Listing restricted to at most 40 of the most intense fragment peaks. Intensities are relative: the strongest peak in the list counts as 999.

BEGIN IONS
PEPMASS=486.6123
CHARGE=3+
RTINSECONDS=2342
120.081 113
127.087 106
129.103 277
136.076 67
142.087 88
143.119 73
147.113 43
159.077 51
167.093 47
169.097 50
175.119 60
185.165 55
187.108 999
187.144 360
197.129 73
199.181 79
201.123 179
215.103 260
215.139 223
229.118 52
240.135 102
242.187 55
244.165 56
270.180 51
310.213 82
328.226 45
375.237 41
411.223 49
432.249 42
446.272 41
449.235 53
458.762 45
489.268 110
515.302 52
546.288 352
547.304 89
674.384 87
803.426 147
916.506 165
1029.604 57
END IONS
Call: unknown

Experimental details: The enzyme used for digestion was trypsin. Instrument = Q Exactive HF; fragmentation = HCD.